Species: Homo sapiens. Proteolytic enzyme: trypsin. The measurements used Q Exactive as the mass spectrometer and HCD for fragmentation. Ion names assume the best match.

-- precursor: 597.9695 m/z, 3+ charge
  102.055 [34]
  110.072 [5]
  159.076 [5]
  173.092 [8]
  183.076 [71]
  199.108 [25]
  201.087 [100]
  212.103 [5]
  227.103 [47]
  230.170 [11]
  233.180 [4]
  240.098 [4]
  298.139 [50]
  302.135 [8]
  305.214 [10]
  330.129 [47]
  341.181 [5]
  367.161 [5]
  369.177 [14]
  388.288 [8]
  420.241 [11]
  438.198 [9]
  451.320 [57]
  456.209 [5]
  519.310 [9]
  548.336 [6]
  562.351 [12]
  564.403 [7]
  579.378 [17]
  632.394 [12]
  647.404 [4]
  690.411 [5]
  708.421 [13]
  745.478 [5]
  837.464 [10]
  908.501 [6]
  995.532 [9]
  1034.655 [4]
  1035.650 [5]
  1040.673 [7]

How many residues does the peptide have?
It has 14 residues.

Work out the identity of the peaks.
102.055 is a1 | 159.076 is int. AS | 173.092 is a2 | 183.076 is b2-H2O | 199.108 is int. PE-CO | 201.087 is b2 | 227.103 is int. PE | 298.139 is int. PEA | 302.135 is a3 | 305.214 is whole tag | 330.129 is b3 | 369.177 is int. PEAA | 451.320 is y1 | 456.209 is int. PEAAS | 562.351 is y2-NH3 | 579.378 is y2 | 690.411 is y3-H2O | 708.421 is y3 | 837.464 is y4 | 908.501 is y5 | 995.532 is y6

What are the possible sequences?
[+42.0106]-SAEVPEAASAEEQK[+304.2071], 0.99

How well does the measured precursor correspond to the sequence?
The calculated m/z equals 597.9692; accordingly, the error equals +0.4 ppm.

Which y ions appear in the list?
y1, y2, y3, y4, y5 and y6.